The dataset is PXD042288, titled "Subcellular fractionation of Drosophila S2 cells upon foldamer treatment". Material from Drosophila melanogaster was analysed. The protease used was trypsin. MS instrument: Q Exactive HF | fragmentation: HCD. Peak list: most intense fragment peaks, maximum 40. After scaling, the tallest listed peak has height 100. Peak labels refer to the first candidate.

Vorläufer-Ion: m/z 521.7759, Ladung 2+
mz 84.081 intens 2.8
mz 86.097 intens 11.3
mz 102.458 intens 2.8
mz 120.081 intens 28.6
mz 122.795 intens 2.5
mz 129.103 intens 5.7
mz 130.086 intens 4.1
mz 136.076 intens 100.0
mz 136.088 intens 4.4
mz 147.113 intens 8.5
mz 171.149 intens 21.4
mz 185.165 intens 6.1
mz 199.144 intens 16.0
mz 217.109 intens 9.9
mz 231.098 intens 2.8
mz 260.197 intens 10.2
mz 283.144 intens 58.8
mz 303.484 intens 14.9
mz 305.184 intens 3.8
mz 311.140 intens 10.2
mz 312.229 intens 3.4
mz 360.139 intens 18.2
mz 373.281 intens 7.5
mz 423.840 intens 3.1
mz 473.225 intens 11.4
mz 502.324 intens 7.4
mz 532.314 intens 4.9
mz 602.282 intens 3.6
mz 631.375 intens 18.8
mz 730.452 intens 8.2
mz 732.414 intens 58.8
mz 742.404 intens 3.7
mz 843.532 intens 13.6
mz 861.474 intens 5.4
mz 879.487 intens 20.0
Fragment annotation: 147.113: y1 | 260.197: y2 | 373.281: y3 | 502.324: y4 | 732.414: y6 | 879.487: y7 | 311.140: b2 | 129.103: y1-H2O | 130.086: y1-NH3 | 861.474: y7-H2O | 283.144: a2 | 231.098: internal TE | 360.139: internal TEE | 473.225: internal TEEI | 84.081: imm(K-NH3) | 86.097: imm(L/I) | 120.081: imm(F) | 136.076: imm(Y)
Best match: YFTEEILK [very high, 99%]
Elemental formula: C50H75N9O15; Monoisotopic mass: 1041.5383 Da; Explained intensity: 72%; From protein: UDP-glucose 4-epimerase (Gale, Q9W0P5); Species: Drosophila melanogaster; Order not fixed by the main ion series: T3-E4
Probably mixed in: VVLVVNIASK (2+, m/z 521.34): 199.144: b2 | 305.184: y3 | 312.229: b3 | 532.314: y5 | 631.375: y6 | 730.452: y7 | 843.532: y8